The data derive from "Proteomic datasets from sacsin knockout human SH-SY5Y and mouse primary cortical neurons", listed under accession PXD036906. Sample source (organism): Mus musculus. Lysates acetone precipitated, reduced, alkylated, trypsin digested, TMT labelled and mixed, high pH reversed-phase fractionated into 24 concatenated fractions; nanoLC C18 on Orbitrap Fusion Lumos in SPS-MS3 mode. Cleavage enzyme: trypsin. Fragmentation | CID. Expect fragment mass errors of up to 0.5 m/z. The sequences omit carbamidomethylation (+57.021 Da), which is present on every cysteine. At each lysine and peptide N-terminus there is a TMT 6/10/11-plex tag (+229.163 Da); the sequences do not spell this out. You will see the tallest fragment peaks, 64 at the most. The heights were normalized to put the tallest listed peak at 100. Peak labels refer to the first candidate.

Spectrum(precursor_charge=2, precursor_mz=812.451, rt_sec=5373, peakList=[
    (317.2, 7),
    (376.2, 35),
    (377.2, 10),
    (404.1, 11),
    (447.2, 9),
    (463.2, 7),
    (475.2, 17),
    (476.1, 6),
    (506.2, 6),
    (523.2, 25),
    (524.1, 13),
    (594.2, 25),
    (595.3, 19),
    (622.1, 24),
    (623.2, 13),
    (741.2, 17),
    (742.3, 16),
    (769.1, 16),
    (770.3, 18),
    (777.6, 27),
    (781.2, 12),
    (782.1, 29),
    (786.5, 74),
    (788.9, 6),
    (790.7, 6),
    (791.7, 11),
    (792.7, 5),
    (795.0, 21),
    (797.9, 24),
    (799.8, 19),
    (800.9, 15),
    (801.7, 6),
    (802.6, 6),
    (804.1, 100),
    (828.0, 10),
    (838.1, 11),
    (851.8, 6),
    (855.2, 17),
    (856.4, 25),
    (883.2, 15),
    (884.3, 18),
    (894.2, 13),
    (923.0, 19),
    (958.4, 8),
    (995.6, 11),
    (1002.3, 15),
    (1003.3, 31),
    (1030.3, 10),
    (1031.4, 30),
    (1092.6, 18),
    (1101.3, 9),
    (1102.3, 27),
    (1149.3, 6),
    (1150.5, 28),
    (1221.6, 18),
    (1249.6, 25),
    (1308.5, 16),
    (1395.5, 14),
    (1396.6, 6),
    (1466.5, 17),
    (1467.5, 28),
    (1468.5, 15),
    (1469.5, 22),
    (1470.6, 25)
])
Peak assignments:
376.2 → y1
594.2 → y3
523.2 → y2
622.1 → b4
475.2 → b3
855.2 → y5
741.2 → y4
769.1 → b5
1002.3 → y6
883.2 → b6
404.1 → b2
1030.3 → b7
377.2 → y1 13C
447.2 → a3
1101.3 → b8
317.2 → b1
476.1 → b3 13C
506.2 → y2-NH3
1149.3 → y7
Best candidate: SSAFFNFAFK
Estimated confidence: firm
Formula: C74[13C]8H116N14[15N]2O18; Monoisotopic mass: 1622.8863 Da; Backbone bonds with an ion: 9 of 9; Protein: Mast/stem cell growth factor receptor Kit (Kit, P05532); Protein positions: 503-512